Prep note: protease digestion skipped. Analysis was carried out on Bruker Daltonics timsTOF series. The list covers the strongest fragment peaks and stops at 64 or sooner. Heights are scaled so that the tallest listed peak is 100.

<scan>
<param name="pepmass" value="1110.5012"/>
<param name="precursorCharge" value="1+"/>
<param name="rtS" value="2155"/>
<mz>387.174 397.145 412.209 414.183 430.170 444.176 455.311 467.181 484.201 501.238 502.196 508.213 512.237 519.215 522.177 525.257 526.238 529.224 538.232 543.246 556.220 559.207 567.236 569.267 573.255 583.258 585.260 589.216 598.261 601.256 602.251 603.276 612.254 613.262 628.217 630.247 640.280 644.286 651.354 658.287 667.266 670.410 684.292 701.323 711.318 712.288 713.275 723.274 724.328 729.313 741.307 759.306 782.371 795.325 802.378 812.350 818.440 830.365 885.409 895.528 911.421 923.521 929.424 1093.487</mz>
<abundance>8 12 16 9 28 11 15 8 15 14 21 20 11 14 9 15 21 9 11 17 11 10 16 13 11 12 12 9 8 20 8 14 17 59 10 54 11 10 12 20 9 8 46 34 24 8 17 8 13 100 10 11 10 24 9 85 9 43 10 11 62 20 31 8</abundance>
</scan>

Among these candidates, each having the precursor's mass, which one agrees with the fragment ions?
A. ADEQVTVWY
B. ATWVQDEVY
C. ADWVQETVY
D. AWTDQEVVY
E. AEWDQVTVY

E fits best. How many b and y ions match? 4 for A, 3 for B, 3 for C, 3 for D and 7 for E.

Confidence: 99%
Peak annotations:
mz,ion
729.313,b6
812.350,b7-H2O
911.421,b8-H2O
630.247,b5
830.365,b7
701.323,a6
929.424,b8
430.170,internal WDQ
711.318,b6-H2O
502.196,b4
612.254,b5-H2O
724.328,y6
559.207,internal EWDQ
802.378,a7
1093.487,parent-NH3
712.288,b6-NH3
602.251,a5
387.174,b3